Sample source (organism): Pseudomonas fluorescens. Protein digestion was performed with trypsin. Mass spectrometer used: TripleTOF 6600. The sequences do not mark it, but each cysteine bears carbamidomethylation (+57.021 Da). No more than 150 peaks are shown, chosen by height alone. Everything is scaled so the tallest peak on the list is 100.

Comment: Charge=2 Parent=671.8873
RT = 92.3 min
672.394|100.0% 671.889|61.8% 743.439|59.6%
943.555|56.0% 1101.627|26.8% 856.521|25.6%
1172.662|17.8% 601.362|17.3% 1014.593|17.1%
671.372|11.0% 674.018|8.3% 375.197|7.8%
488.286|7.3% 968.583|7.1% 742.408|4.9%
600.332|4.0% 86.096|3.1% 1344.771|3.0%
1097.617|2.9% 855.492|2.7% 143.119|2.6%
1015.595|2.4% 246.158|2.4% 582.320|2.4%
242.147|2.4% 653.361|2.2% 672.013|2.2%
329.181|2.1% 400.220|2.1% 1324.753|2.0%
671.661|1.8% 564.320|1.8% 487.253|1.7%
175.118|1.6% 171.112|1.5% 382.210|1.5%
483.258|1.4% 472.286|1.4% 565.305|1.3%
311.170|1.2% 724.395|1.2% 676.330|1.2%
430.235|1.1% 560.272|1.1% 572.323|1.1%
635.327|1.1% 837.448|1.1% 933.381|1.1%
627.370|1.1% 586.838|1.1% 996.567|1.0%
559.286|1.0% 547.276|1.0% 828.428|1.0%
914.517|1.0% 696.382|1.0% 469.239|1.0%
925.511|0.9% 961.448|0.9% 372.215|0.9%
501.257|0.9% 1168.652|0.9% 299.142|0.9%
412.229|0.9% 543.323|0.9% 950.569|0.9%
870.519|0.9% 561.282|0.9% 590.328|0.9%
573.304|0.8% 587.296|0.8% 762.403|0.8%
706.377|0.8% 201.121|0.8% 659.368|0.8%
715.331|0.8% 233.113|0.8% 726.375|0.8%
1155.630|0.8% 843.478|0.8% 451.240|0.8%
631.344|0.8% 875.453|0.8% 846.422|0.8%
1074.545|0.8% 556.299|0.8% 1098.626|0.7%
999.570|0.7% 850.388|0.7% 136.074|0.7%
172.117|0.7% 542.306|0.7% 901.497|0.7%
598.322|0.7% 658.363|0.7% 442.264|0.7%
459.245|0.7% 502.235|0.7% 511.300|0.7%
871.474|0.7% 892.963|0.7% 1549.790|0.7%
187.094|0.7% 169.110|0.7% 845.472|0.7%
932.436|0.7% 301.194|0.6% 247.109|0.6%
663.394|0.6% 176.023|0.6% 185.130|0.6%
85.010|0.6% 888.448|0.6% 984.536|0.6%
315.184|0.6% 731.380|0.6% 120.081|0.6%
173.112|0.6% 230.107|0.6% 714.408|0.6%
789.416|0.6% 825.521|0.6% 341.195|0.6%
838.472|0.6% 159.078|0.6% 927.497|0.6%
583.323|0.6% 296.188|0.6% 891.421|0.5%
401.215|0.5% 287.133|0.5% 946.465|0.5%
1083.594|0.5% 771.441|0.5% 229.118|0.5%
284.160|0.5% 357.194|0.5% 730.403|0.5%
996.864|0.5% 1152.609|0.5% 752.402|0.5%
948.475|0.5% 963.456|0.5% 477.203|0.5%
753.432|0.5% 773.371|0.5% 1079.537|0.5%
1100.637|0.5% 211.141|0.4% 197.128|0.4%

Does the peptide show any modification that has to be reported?
None.

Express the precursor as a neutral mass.
Mass (neutral) 1341.760 Da, computed as (m/z − 1.00728) × 2.

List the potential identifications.
GIASASLAAILEAR
Confidence in the match: 0.99

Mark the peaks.
175.118 -> y1 +R, 246.158 -> y2 +A, 375.197 -> y3 +E, 488.286 -> y4 +L, 601.362 -> y5 +I, 743.439 -> y7 +AA, 856.521 -> y8 +L, 943.555 -> y9 +S, 472.286 -> y9++, 1014.593 -> y10 +A, 1101.627 -> y11 +S, 1172.662 -> y12 +A, 586.838 -> y12++, 171.112 -> b2 +GI, 242.147 -> b3 +A, 329.181 -> b4 +S, 400.220 -> b5 +A, 487.253 -> b6 +S, 600.332 -> b7 +L, 742.408 -> b9 +AA, 855.492 -> b10 +I, 968.583 -> b11 +L, 1097.617 -> b12 +E, 1168.652 -> b13 +A, 357.194 -> y3-H2O, 996.567 -> y10-H2O, 542.306 -> y11-H2O++, 1155.630 -> y12-NH3, 311.170 -> b4-H2O, 382.210 -> b5-H2O, 469.239 -> b6-H2O, 582.320 -> b7-H2O, 653.361 -> b8-H2O, 724.395 -> b9-H2O, 950.569 -> b11-H2O, 143.119 -> a2, 671.889 -> parent++, 159.078 -> internal AS, 201.121 -> internal SL, 86.096 -> Imm-L/I, 583.323 -> b7-H2O 13C, 672.394 -> parent++ 13C, 1015.595 -> y10 13C, 1098.626 -> b12 13C

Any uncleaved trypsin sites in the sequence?
None present.